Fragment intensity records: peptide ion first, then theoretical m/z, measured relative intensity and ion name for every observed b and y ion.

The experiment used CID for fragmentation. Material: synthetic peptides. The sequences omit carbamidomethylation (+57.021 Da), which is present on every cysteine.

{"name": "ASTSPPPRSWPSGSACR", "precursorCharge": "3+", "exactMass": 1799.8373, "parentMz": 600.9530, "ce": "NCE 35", "mz_array": [175.119, 260.124, 319.140, 335.150, 347.156, 367.666, 406.187, 441.227, 444.209, 460.706, 493.219, 504.222, 534.267, 550.240, 582.272, 626.309, 630.799, 637.272, 638.314, 654.820, 679.325, 698.336, 727.852, 734.325, 771.368, 794.416, 813.870, 821.891, 865.407, 881.448, 920.404, 1007.436, 1067.527], "intensity_array": [8, 38, 26, 19, 666, 858, 13, 39, 98, 93, 64, 37, 563, 142, 88, 33, 86, 150, 37, 21, 879, 19, 10000, 844, 1858, 12, 12, 815, 10, 23, 21, 10, 216], "annotation": ["y_1", "b_3", "y_6^2", "y_2", "b_4", "y_7^2", "y_3", "b_9^2", "b_5", "y_8^2", "y_4", "y_9^2", "b_10^2", "y_5", "y_10^2", "b_12^2", "y_11^2", "y_6", "b_7", "b_13^2", "y_12^2", "b_14^2", "y_13^2", "y_7", "y_14^2", "b_8", "b_16^2", "y_15^2", "y_16^2", "b_9", "y_8", "y_9", "b_10"]}

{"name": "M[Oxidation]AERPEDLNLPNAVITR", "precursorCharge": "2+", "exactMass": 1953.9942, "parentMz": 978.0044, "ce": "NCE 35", "mz_array": [348.122, 389.251, 442.272, 488.319, 499.293, 504.223, 559.356, 601.276, 613.349, 641.808, 673.399, 677.870, 698.830, 726.396, 730.319, 734.348, 770.452, 804.447, 840.425, 845.346, 868.968, 883.536, 890.949, 958.430, 997.579, 1072.473, 1110.663, 1185.557, 1225.690, 1282.610, 1354.733, 1396.653, 1451.785, 1467.690, 1566.758, 1607.886, 1679.842, 1736.929, 1780.890], "intensity_array": [31, 135, 12, 109, 42, 344, 109, 70, 14, 9, 39, 37, 44, 228, 906, 349, 1249, 3508, 82, 5586, 116, 449, 18, 131, 399, 220, 10000, 803, 1652, 16, 15, 65, 1659, 97, 159, 8, 142, 34, 125], "annotation": ["b_3", "y_3", "y_8^2", "y_4", "y_9^2", "b_4", "y_5", "b_5", "y_11^2", "b_11^2", "y_6", "y_12^2", "b_12^2", "y_13^2", "b_6", "b_13^2", "y_7", "y_14^2", "b_15^2", "b_7", "y_15^2", "y_8", "b_16^2", "b_8", "y_9", "b_9", "y_10", "b_10", "y_11", "b_11", "y_12", "b_12", "y_13", "b_13", "b_14", "y_14", "b_15", "y_15", "b_16"]}

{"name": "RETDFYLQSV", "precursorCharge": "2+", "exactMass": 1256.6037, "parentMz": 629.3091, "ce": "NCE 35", "mz_array": [205.118, 286.151, 325.151, 333.177, 387.199, 406.682, 446.261, 463.224, 502.226, 527.254, 570.770, 609.324, 649.294, 756.393, 812.357, 871.420, 925.441, 972.467, 1053.500, 1140.532], "intensity_array": [1459, 65, 20, 1188, 73, 268, 1050, 1989, 400, 1627, 10000, 933, 1500, 207, 3669, 40, 3950, 45, 5347, 160], "annotation": ["y_2", "b_2", "b_5^2", "y_3", "b_3", "b_6^2", "y_4", "b_7^2", "b_4", "b_8^2", "b_9^2", "y_5", "b_5", "y_6", "b_6", "y_7", "b_7", "y_8", "b_8", "b_9"]}

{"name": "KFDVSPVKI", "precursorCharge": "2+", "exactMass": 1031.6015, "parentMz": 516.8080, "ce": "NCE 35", "mz_array": [260.197, 272.179, 276.171, 289.153, 337.679, 359.265, 379.226, 387.213, 391.198, 451.261, 456.318, 490.266, 543.350, 577.298, 642.419, 674.351, 757.445, 773.419, 901.514, 904.514], "intensity_array": [1713, 5, 392, 8, 54, 100, 7, 42, 931, 757, 980, 1030, 1201, 850, 1362, 188, 2434, 10000, 1180, 4380], "annotation": ["y_2", "y_5^2", "b_2", "b_5^2", "b_6^2", "y_3", "y_7^2", "b_7^2", "b_3", "b_8^2", "y_4", "b_4", "y_5", "b_5", "y_6", "b_6", "y_7", "b_7", "b_8", "y_8"]}

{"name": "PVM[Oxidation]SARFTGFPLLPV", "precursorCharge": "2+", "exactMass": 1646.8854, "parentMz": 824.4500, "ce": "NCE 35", "mz_array": [328.223, 344.164, 403.205, 431.196, 441.307, 482.239, 502.233, 538.360, 555.774, 573.837, 604.300, 609.356, 658.334, 660.842, 685.428, 717.384, 726.389, 742.450, 765.911, 805.403, 843.497, 906.450, 963.472, 990.566, 1110.540, 1146.667, 1207.593, 1217.704, 1304.736, 1320.677, 1433.761, 1451.771], "intensity_array": [162, 70, 7, 18, 8, 29, 54, 1349, 152, 29, 242, 33, 126, 3962, 375, 10000, 18, 86, 577, 147, 19, 320, 174, 51, 3254, 94, 23, 25, 43, 551, 3582, 18], "annotation": ["y_3", "b_3", "b_7^2", "b_4", "y_4", "b_9^2", "b_5", "y_5", "b_10^2", "y_10^2", "b_11^2", "y_11^2", "b_6", "b_12^2", "y_6", "b_13^2", "y_13^2", "y_7", "b_14^2", "b_7", "y_8", "b_8", "b_9", "y_9", "b_10", "y_10", "b_11", "y_11", "y_12", "b_12", "b_13", "y_13"]}

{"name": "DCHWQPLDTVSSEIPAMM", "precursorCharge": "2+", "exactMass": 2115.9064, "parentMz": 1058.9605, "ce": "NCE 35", "mz_array": [352.136, 413.124, 449.189, 562.273, 577.240, 599.203, 626.774, 670.290, 691.315, 727.262, 778.328, 778.347, 824.314, 834.870, 865.379, 883.396, 918.915, 937.398, 964.448, 984.435, 1001.447, 1052.425, 1065.495, 1153.473, 1180.522, 1252.542, 1293.606, 1339.574, 1390.659, 1426.606, 1518.718, 1555.648, 1668.732, 1704.797, 1765.785, 1836.822, 1841.856, 1967.863], "intensity_array": [53, 185, 5459, 726, 20, 424, 64, 29, 91, 2273, 446, 446, 123, 795, 692, 391, 1038, 745, 187, 5127, 170, 5, 17, 284, 153, 1598, 24, 596, 1733, 309, 81, 978, 10000, 24, 5, 94, 5, 2], "annotation": ["y_3", "b_3", "y_4", "y_5", "b_9^2", "b_4", "b_10^2", "b_11^2", "y_6", "b_5", "b_13^2", "y_7", "b_6", "b_14^2", "y_8", "b_15^2", "b_16^2", "b_7", "y_9", "b_17^2", "y_17^2", "b_8", "y_10", "b_9", "y_11", "b_10", "y_12", "b_11", "y_13", "b_12", "y_14", "b_13", "b_14", "y_15", "b_15", "b_16", "y_16", "b_17"]}

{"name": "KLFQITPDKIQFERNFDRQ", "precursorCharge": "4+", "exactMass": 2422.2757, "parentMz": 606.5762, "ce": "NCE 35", "mz_array": [195.131, 242.186, 259.160, 279.144, 283.140, 303.178, 315.702, 322.158, 340.162, 357.878, 366.226, 371.181, 389.255, 395.573, 413.867, 418.204, 418.212, 438.259, 451.562, 472.266, 482.733, 487.282, 494.260, 517.313, 530.296, 532.602, 536.313, 556.268, 564.953, 565.273, 582.330, 592.856, 620.297, 620.344, 630.397, 636.331, 656.885, 669.367, 676.839, 679.017, 679.316, 728.039, 730.419, 731.445, 740.886, 794.940, 798.400, 828.498, 835.417, 846.926, 897.450, 943.525, 953.992, 964.460, 1003.547, 1018.021, 1071.620, 1091.556, 1184.704, 1239.587, 1480.766, 1744.974], "intensity_array": [49, 282, 143, 18, 20, 853, 26, 15, 35, 486, 728, 152, 558, 83, 25, 505, 505, 37, 411, 263, 219, 35, 1810, 471, 103, 156, 36, 1562, 1954, 3794, 208, 802, 2542, 2542, 1288, 728, 106, 71, 4092, 1597, 1597, 7686, 217, 1135, 1896, 169, 867, 80, 82, 10000, 1755, 648, 2281, 16, 16, 465, 259, 54, 13, 5, 3, 2], "annotation": ["b_3^2", "b_2", "b_4^2", "y_6^3", "y_4^2", "y_2", "b_5^2", "y_7^3", "y_5^2", "b_9^3", "b_6^2", "y_8^3", "b_3", "b_10^3", "y_9^3", "y_3", "y_6^2", "b_11^3", "y_10^3", "b_8^2", "y_7^2", "b_12^3", "y_11^3", "b_4", "b_13^3", "y_12^3", "b_9^2", "y_8^2", "y_13^3", "y_4", "b_14^3", "b_10^2", "y_9^2", "b_15^3", "b_5", "y_15^3", "b_11^2", "b_16^3", "y_10^2", "y_16^3", "y_5", "y_17^3", "b_12^2", "b_6", "y_11^2", "b_13^2", "y_12^2", "b_7", "y_6", "y_13^2", "y_14^2", "b_8", "y_15^2", "y_7", "b_16^2", "y_16^2", "b_9", "y_17^2", "b_10", "y_9", "y_11", "b_14"]}

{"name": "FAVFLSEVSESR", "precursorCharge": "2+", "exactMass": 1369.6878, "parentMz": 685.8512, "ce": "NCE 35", "mz_array": [219.113, 262.151, 318.181, 391.194, 397.188, 465.250, 478.226, 527.264, 576.798, 577.294, 578.334, 612.317, 665.366, 706.337, 793.369, 794.408, 893.477, 906.453, 980.509, 1053.521, 1109.551, 1152.589, 1196.583, 1223.627], "intensity_array": [941, 1281, 1687, 2325, 201, 1339, 4951, 605, 5640, 5640, 6309, 440, 1907, 2898, 10000, 6006, 2676, 4519, 934, 4946, 654, 1230, 579, 42], "annotation": ["b_2", "y_2", "b_3", "y_3", "y_7^2", "b_4", "y_4", "y_9^2", "y_10^2", "y_5", "b_5", "y_11^2", "b_6", "y_6", "y_7", "b_7", "b_8", "y_8", "b_9", "y_9", "b_10", "y_10", "b_11", "y_11"]}

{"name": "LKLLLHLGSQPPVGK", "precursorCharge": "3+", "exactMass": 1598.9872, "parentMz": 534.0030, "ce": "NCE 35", "mz_array": [178.139, 204.134, 242.186, 249.158, 291.223, 303.203, 313.187, 355.270, 356.703, 359.752, 385.214, 400.255, 416.294, 441.756, 444.805, 468.354, 488.321, 497.308, 510.285, 552.350, 566.827, 581.438, 623.369, 625.367, 649.403, 679.911, 698.937, 712.399, 718.497, 727.448, 743.959, 769.420, 831.581, 882.504, 888.603, 975.635, 1019.563, 1103.693, 1132.647, 1245.731], "intensity_array": [6, 121, 606, 46, 10, 51, 24, 233, 321, 405, 77, 144, 486, 369, 1266, 357, 206, 1337, 961, 498, 859, 160, 1339, 163, 92, 10000, 510, 707, 586, 272, 800, 1143, 53, 469, 114, 22, 72, 44, 18, 1], "annotation": ["b_3^2", "y_2", "b_2", "y_5^2", "b_5^2", "y_3", "y_6^2", "b_3", "y_7^2", "b_6^2", "y_8^2", "y_4", "b_7^2", "y_9^2", "b_8^2", "b_4", "b_9^2", "y_5", "y_10^2", "b_10^2", "y_11^2", "b_5", "y_12^2", "y_6", "b_12^2", "y_13^2", "b_13^2", "y_7", "b_6", "b_14^2", "y_14^2", "y_8", "b_7", "y_9", "b_8", "b_9", "y_10", "b_10", "y_11", "y_12"]}

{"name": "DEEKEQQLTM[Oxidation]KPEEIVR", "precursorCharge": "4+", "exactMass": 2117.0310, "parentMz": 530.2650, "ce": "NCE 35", "mz_array": [175.119, 194.139, 245.077, 274.187, 290.840, 316.132, 323.182, 371.708, 374.119, 380.161, 387.271, 411.229, 435.756, 444.191, 453.915, 459.550, 491.901, 496.601, 500.733, 502.214, 509.273, 516.314, 534.915, 539.615, 551.257, 559.797, 577.930, 582.314, 615.624, 616.339, 624.774, 625.328, 631.257, 645.357, 648.647, 668.342, 680.369, 737.348, 742.409, 744.398, 759.316, 866.391, 870.504, 887.374, 937.488, 972.467, 1000.458, 1017.540], "intensity_array": [43, 2, 1068, 42, 8, 33, 28, 165, 443, 226, 102, 310, 425, 936, 250, 136, 333, 250, 687, 509, 1175, 241, 10, 67, 250, 4370, 33, 1219, 98, 3096, 109, 10000, 212, 240, 107, 156, 746, 111, 217, 71, 294, 44, 100, 365, 2, 9, 42, 3], "annotation": ["y_1", "y_3^2", "b_2", "y_2", "y_7^3", "b_5^2", "y_5^2", "y_6^2", "b_3", "b_6^2", "y_3", "y_10^3", "y_7^2", "b_7^2", "y_11^3", "b_11^3", "b_12^3", "y_12^3", "b_8^2", "b_4", "y_8^2", "y_4", "b_13^3", "y_13^3", "b_9^2", "y_9^2", "b_14^3", "y_14^3", "b_15^3", "y_10^2", "b_10^2", "y_15^3", "b_5", "y_5", "b_16^3", "y_16^3", "y_11^2", "b_12^2", "y_6", "y_12^2", "b_6", "b_14^2", "y_7", "b_7", "y_15^2", "b_16^2", "b_8", "y_8"]}

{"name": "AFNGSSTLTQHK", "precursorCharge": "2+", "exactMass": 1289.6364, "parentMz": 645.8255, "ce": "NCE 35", "mz_array": [219.113, 284.172, 333.156, 364.208, 390.177, 407.725, 412.230, 451.241, 477.209, 479.751, 513.278, 536.773, 564.241, 610.307, 626.362, 665.289, 727.410, 778.373, 814.442, 879.421, 901.474, 958.495, 1007.479, 1072.538, 1144.538], "intensity_array": [725, 1278, 519, 151, 557, 168, 435, 452, 302, 1282, 3696, 10000, 539, 3726, 1355, 189, 1552, 362, 3362, 242, 2283, 3667, 334, 2549, 1974], "annotation": ["b_2", "y_2", "b_3", "y_6^2", "b_4", "y_7^2", "y_3", "y_8^2", "b_5", "y_9^2", "y_4", "y_10^2", "b_6", "y_11^2", "y_5", "b_7", "y_6", "b_8", "y_7", "b_9", "y_8", "y_9", "b_10", "y_10", "b_11"]}

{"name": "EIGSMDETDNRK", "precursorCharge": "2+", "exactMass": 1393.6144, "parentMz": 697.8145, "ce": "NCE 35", "mz_array": [243.134, 300.155, 303.214, 381.691, 387.187, 417.257, 439.204, 504.724, 518.228, 532.284, 548.240, 576.751, 624.762, 633.255, 633.293, 633.331, 762.297, 762.374, 863.345, 877.401, 978.372, 1008.441, 1092.415, 1095.474, 1152.495, 1248.516, 1265.579], "intensity_array": [251, 299, 295, 294, 255, 6929, 482, 837, 282, 1680, 1290, 9668, 1392, 10000, 10000, 10000, 6807, 6807, 244, 4116, 1813, 1707, 70, 365, 3430, 825, 98], "annotation": ["b_2", "b_3", "y_2", "y_6^2", "b_4", "y_3", "y_7^2", "y_8^2", "b_5", "y_4", "y_9^2", "y_10^2", "b_11^2", "b_6", "y_11^2", "y_5", "b_7", "y_6", "b_8", "y_7", "b_9", "y_8", "b_10", "y_9", "y_10", "b_11", "y_11"]}